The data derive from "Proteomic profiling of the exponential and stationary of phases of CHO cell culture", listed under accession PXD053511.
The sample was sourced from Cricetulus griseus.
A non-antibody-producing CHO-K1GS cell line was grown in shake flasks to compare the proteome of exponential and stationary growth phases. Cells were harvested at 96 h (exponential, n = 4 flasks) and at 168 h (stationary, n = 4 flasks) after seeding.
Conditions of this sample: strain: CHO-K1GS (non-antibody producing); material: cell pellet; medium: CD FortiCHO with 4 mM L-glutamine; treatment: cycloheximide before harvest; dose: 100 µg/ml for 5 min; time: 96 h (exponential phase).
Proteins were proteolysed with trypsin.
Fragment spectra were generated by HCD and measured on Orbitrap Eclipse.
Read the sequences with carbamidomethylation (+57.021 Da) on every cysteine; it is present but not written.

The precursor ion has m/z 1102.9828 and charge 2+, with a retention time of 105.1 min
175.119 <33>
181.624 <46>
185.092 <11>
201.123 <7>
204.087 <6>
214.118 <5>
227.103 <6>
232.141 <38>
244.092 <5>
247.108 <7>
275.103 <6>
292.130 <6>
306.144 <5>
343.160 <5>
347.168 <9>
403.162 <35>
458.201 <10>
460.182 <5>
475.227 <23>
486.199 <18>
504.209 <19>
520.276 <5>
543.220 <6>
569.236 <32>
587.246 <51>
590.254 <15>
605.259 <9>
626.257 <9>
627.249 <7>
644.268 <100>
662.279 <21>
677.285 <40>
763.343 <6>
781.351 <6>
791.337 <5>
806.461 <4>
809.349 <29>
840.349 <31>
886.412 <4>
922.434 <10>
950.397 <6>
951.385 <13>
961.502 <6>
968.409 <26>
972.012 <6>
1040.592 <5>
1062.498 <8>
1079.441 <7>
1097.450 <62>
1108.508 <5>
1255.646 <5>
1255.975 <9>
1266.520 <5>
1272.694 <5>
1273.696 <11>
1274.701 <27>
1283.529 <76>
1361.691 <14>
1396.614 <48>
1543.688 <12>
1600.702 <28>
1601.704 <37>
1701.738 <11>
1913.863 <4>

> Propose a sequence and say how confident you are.
[Gln->pyro-Glu]-QYQTTGFLWEQYSDQDGR, probability 99%

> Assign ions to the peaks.
175.12 [y1], 232.14 [y2], 244.09 [internal DQ], 247.11 [a2], 275.10 [b2], 292.13 [internal YQ], 306.14 [internal TGF], 347.17 [y3], 403.16 [b3], 458.20 [y4-NH3], 475.23 [y4], 486.20 [b4-H2O], 504.21 [b4], 587.25 [b5-H2O], 590.25 [y5], 605.26 [b5], 644.27 [b6-H2O], 662.28 [b6], 677.29 [y6], 763.34 [y12-H2O^2], 781.35 [a7], 791.34 [b7-H2O], 809.35 [b7], 840.35 [y7], 922.43 [b8], 950.40 [y8-H2O], 951.39 [y8-NH3], 968.41 [y8], 1079.44 [y9-H2O], 1097.45 [y9], 1108.51 [b9], 1283.53 [y10], 1396.61 [y11], 1543.69 [y12], 1600.70 [y13], 1601.70 [y13+i], 1701.74 [y14]

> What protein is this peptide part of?
Mannosyl-oligosaccharide glucosidase (Mogs, A0A9J7K0I4), residues 795 to 812 (other genes whose proteins hold it: 3).

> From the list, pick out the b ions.
b2, b3, b4, b5, b6, b7, b8 and b9.

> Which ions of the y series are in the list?
y1, y2, y3, y4, y5, y6, y7, y8, y9, y10, y11, y12, y13 and y14.

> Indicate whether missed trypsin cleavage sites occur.
Count: 0.